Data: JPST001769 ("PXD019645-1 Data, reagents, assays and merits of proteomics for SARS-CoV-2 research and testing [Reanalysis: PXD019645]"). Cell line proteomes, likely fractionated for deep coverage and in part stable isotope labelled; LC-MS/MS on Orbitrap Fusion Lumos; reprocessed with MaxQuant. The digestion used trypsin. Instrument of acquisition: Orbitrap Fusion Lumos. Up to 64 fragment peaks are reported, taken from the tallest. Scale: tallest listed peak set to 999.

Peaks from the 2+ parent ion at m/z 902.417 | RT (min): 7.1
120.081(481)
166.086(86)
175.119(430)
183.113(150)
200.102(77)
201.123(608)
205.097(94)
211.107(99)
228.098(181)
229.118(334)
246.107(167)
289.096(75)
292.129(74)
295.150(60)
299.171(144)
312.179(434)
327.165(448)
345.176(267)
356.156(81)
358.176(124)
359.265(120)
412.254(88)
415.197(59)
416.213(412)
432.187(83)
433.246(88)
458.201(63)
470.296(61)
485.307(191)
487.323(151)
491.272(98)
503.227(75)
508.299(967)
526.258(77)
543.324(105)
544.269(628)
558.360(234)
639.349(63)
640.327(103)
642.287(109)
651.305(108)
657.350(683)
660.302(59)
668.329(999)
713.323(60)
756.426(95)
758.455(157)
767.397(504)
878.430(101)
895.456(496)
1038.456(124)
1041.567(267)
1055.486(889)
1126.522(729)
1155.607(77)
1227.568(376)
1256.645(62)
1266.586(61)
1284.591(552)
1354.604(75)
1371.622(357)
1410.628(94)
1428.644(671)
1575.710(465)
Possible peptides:
- EVFGSGTAC(+57.02)QVC(+57.02)PVHR	99%
Modifications: carbamidomethylation on C9 and carbamidomethylation on C12; Monoisotopic mass: 1802.8192 Da; Explained intensity: 67%; Observed mass: 1802.819 Da; Order taken from the database: E1-V2, P13-V14
Interpreted peaks: {"175.119": "y1", "312.179": "y2", "508.299": "y4", "668.329": "y5", "767.397": "y6", "895.456": "y7", "1055.486": "y8", "1126.522": "y9", "1227.568": "y10", "1284.591": "y11", "1371.622": "y12", "1428.644": "y13", "1575.710": "y14", "229.118": "b2", "295.150": "y2-NH3", "491.272": "y4-NH3", "651.305": "y5-NH3", "878.430": "y7-NH3", "1038.456": "y8-NH3", "1266.586": "y11-H2O", "1354.604": "y12-NH3", "1410.628": "y13-H2O", "211.107": "b2-H2O", "358.176": "b3-H2O", "415.197": "b4-H2O", "660.302": "b7-H2O", "201.123": "a2", "205.097": "int(FG)", "228.098": "int(SGT-H2O)", "246.107": "int(SGT)", "289.096": "int(C(+57.02)Q)", "292.129": "int(FGS)", "120.081": "imm. F"}